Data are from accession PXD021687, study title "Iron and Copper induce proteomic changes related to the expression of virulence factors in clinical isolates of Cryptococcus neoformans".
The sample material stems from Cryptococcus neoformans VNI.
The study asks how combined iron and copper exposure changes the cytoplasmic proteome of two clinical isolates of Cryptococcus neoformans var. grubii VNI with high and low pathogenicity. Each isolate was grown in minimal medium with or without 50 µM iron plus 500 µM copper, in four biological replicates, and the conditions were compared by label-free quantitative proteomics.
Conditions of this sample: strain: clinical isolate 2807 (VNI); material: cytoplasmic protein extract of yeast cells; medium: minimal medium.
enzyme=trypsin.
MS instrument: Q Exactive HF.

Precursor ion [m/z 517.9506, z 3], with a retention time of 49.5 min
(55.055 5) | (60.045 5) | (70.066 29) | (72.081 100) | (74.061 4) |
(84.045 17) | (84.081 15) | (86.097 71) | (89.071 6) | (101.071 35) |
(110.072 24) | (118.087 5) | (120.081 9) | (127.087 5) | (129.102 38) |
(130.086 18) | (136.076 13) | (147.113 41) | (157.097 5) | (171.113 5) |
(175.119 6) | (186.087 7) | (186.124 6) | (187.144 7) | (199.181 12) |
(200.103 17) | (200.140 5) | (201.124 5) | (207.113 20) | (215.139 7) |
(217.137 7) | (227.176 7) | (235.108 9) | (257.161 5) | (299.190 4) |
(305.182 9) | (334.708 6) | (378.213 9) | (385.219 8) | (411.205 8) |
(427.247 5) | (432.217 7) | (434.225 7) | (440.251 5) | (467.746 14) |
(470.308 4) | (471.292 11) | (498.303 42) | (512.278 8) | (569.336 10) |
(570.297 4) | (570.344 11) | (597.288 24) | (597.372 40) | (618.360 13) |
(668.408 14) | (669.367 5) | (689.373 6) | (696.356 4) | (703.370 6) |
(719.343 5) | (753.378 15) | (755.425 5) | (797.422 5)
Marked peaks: 70.066 immonium P, 72.081 immonium V, 74.061 y(1)(2+), 84.045 immonium E-H2O, 84.081 immonium K-NH3, 86.097 immonium L/I, 101.071 immonium Q, 110.072 immonium H, 120.081 immonium F, 129.102 y(1)-H2O, 130.086 y(1)-NH3, 147.113 y(1), 171.113 int(AV), 186.124 a(2), 378.213 y(7)(2+), 385.219 int(VRE), 467.746 b(8)(2+), 471.292 y(5), 512.278 precursor-NH3(3+), 570.297 b(5), 618.360 y(6), 669.367 b(6), 703.370 b(13)(2+), 755.425 y(7), 797.422 b(7)
Best hit: NVREAVQHFGGPLK
Match probability: 90%
Modified residues: none
Error: -1.2 ppm
Backbone bonds with an ion: 6 of 13
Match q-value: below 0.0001
Protein: Large subunit ribosomal protein L18-A (CNAG_01224, J9VT96)
Protein positions: 145-158
Precursor neutral mass: 1550.830 Da